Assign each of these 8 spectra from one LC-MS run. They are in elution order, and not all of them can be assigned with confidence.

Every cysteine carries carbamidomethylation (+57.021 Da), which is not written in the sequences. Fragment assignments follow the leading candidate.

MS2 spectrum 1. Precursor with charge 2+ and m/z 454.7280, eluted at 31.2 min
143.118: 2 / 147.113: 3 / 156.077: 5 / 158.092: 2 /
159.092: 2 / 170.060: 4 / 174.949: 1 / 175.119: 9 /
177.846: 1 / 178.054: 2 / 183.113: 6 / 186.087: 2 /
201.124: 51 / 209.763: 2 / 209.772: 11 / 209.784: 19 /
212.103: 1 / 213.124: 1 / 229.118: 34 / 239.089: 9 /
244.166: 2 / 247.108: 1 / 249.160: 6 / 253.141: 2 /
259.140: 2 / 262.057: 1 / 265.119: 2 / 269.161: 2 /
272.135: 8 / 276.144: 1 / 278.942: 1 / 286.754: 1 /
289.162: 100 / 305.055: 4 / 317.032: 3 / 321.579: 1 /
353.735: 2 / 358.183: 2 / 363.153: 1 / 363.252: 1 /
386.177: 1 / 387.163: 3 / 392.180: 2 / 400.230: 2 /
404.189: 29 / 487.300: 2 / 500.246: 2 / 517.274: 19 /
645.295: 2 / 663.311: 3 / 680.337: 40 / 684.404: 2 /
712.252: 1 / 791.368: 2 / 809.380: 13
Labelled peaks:
158.092  y1-17
175.119  y1
201.124  a2
229.118  b2
259.140  y4^2+
272.135  y2-17
289.162  y2
386.177  y3-18
387.163  y3-17
392.180  b3
404.189  y3
500.246  y4-17
517.274  y4
663.311  y5-17
680.337  y5
791.368  y6-18
809.380  y6
Matches:
#1 VEYLN[+0.9840]NR	99%
Formula: C39H61N11O14
Precursor mass error: +1.7 ppm
Bonds covered: 6 of 6
Protein: Plasminogen (Plg, P20918)

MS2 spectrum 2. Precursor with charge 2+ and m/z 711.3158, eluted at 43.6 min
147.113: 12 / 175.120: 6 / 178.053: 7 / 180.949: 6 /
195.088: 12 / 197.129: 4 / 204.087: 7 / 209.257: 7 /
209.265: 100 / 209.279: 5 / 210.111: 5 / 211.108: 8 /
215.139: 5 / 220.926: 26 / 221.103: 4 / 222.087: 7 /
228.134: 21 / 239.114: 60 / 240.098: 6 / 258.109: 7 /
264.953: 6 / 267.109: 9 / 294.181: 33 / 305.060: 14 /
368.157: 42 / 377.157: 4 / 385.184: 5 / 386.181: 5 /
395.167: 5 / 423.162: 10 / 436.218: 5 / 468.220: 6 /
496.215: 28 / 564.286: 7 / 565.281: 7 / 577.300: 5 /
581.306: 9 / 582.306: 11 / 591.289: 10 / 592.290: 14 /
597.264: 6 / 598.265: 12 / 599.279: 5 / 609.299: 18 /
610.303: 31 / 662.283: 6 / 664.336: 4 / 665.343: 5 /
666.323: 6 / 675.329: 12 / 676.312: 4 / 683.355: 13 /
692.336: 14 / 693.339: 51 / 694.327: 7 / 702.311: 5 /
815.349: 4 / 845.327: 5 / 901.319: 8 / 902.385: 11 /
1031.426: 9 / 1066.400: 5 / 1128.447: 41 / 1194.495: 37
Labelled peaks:
147.113  y1
211.108  b2-17
228.134  b2
294.181  y2
577.300  y5
702.311  p-18^2+
815.349  y7
845.327  b7
902.385  y8
1031.426  y9
1128.447  b10
1194.495  y10
Matches:
#1 VQYESSEPADFK and a sodium ion in place of a proton (+21.982 Da), position not fixed by the fragments	90%
Protein: Cadherin-2 (Cdh2, P15116)

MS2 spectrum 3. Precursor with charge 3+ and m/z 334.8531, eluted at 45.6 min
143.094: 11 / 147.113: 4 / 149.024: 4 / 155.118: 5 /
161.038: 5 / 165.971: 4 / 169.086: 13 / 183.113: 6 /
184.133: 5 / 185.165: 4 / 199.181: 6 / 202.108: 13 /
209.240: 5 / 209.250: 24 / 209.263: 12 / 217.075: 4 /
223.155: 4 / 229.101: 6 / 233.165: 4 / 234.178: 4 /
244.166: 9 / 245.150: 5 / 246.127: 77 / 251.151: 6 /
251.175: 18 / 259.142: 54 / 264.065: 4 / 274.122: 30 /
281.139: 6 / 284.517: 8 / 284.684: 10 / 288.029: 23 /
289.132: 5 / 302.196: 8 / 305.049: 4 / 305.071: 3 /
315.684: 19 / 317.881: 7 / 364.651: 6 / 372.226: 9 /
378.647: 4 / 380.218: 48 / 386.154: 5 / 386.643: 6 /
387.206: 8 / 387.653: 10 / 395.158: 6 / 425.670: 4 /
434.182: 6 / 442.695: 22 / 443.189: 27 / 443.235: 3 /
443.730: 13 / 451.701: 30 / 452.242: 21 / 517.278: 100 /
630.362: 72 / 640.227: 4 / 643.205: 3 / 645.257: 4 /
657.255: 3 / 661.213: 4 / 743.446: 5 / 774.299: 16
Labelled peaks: no assignments
Matches: no confident match

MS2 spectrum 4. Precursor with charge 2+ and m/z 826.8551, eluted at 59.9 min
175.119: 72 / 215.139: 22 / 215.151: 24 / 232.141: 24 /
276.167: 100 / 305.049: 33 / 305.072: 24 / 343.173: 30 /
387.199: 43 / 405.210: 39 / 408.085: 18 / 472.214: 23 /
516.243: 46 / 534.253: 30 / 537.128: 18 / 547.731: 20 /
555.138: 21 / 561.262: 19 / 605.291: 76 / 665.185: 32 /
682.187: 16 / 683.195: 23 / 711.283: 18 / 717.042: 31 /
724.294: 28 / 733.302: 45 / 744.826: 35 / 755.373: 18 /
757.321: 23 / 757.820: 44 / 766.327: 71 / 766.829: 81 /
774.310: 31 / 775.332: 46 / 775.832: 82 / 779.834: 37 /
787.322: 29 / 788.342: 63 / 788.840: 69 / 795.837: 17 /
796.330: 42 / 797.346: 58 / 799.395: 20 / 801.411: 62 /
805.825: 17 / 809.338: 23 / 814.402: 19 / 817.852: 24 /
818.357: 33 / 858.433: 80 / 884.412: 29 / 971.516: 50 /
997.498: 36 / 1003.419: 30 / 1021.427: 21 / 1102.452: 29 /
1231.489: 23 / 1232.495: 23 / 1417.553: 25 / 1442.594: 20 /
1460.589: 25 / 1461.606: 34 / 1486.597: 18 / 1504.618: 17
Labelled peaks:
175.119  y1
215.139  a2
276.167  y2
387.199  y3-18
405.210  y3
516.243  y4-18
534.253  y4
605.291  y5
682.187  b5
801.411  y7
817.852  p-18^2+
818.357  p-18^2+ 13C
858.433  y8
971.516  y9
1460.589  b13-18
Matches:
#1 ELEEQLGPVAEETR, carrying an iron(III) ion in place of three protons (+52.911 Da) at an undetermined site	90%
Protein: Apolipoprotein E (Apoe, P08226)

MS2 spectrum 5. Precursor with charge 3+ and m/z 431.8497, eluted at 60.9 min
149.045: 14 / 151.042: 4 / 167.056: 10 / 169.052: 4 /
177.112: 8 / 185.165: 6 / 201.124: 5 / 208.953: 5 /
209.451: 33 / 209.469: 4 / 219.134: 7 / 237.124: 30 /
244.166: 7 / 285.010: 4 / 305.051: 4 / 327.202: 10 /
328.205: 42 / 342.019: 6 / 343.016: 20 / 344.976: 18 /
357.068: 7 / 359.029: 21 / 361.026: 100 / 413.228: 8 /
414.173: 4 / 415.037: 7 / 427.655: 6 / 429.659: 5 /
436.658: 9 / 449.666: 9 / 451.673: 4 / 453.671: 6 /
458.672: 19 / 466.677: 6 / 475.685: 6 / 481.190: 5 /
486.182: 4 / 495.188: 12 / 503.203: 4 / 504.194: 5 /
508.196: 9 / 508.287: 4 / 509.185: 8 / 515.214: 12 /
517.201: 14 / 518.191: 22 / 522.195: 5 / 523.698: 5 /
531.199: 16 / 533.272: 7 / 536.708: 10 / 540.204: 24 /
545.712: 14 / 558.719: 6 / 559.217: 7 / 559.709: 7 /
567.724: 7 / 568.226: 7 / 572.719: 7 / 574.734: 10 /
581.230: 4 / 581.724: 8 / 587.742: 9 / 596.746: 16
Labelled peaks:
237.124  a2
449.666  y7-18^2+
458.672  y7^2+
508.196  b8-18^2+
515.214  y8^2+
517.201  b8^2+
572.719  b9-18^2+
581.724  b9^2+
587.742  y9-18^2+
596.746  y9^2+
Matches:
#1 TYLHTYESEI + a calcium ion in place of two protons (+37.947 Da) (site open)	90%
Protein: Autotaxin (Enpp2, Q9R1E6)

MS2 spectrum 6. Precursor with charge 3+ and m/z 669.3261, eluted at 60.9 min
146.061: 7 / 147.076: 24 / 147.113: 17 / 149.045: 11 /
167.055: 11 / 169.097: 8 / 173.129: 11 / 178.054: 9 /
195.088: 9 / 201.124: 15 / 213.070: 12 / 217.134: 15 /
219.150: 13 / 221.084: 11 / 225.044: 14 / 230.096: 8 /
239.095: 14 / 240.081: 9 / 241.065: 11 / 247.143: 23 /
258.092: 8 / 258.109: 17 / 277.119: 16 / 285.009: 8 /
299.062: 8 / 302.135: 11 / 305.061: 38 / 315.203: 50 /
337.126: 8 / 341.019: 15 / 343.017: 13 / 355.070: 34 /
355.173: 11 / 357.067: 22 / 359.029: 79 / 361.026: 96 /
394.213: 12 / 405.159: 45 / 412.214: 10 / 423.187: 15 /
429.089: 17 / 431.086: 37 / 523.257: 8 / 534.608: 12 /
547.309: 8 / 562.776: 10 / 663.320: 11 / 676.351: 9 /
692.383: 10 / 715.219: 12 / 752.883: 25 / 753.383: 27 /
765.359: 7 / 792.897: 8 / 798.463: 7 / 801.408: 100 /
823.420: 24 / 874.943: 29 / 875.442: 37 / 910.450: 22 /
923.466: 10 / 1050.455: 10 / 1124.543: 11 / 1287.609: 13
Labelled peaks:
147.113  y1
201.124  y2-17
230.096  a2
240.081  b2-18
258.092  b2
315.203  y3
405.159  b3
534.608  y14^3+
663.320  p-18^3+
752.883  y13^2+
753.383  y13^2+ 13C
792.897  y14-17^2+
801.408  y14^2+
874.943  y15^2+
875.442  y15^2+ 13C
923.466  y16^2+
Matches:
#1 CPFPPRPENGYVNYPAK	90%
Formula: C92H132N24O25S
Precursor mass error: +2.4 ppm
Bonds covered: 6 of 16

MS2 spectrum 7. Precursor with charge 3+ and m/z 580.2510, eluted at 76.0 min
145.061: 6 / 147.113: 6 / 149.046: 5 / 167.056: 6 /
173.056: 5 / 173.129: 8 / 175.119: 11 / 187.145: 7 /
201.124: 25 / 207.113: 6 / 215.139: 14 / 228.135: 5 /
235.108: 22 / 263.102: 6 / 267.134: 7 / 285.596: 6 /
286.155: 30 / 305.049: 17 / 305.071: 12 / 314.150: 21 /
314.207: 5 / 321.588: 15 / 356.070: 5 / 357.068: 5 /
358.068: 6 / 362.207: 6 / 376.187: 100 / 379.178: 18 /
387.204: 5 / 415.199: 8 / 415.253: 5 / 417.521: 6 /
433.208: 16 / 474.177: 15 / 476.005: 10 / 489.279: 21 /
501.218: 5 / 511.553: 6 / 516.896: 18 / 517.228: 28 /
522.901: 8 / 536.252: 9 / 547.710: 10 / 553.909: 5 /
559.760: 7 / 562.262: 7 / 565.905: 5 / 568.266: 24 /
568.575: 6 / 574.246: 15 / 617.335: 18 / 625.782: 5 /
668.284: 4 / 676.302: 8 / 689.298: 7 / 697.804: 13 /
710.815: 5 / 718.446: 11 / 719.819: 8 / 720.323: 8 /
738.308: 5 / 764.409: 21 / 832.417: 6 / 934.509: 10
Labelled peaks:
145.061  a2
173.056  b2
175.119  y1
489.279  y4
522.901  y13^3+
574.246  p-18^3+
617.335  y5
625.782  y10^2+
676.302  y11^2+
710.815  y12-18^2+
719.819  y12^2+
720.323  y12^2+ 13C
764.409  y6
934.509  y8
Matches:
#1 GDQSTDYGIFQINSR with a calcium ion in place of two protons (+37.947 Da); the site is not settled	90%
Protein: Lysozyme C-2 (Lyz2, P08905)

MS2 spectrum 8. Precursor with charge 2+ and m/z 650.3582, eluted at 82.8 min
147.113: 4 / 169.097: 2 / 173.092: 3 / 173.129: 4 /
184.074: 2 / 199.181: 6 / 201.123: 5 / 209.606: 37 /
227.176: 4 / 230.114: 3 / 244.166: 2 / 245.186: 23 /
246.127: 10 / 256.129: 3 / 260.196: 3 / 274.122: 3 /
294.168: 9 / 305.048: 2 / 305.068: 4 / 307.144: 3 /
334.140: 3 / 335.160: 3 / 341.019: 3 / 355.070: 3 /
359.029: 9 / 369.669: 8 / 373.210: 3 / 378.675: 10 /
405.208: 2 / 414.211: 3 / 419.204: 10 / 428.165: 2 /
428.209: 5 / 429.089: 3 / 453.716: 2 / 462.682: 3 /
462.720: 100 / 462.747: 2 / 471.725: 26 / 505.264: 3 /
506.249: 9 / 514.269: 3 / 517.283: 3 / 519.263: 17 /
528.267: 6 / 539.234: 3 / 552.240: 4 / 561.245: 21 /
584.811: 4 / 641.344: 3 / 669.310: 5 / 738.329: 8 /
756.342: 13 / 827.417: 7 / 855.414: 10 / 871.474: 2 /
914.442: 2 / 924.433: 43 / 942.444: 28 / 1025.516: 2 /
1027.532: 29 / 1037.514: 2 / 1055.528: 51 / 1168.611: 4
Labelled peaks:
173.129  int(SL-28)
201.123  int(SL)
227.176  y2-18
245.186  y2
294.168  b2
335.160  b5^2+
369.669  b6-18^2+
373.210  b3-18
378.675  b6^2+
419.204  b7-18^2+
428.209  b7^2+
462.720  b8-18^2+
471.725  b8^2+
506.249  b4
519.263  b9-18^2+
528.267  b9^2+
584.811  b10^2+
669.310  b5
738.329  b6-18
756.342  b6
827.417  a7
855.414  b7
914.442  a8
924.433  b8-18
942.444  b8
1027.532  a9
1037.514  b9-18
1055.528  b9
1168.611  b10
Matches:
#1 RHPDYSVSLLL	99%
Formula: C59H94N16O17
Precursor mass error: +2.7 ppm
Bonds covered: 8 of 10
Protein: Albumin (Alb, P07724)

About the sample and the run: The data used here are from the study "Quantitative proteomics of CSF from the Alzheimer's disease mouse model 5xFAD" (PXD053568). Derived from Mus musculus. Sample conditions: material: cerebrospinal fluid. Protein cleavage by trypsin. How were the spectra acquired? On Q Exactive HF, using HCD.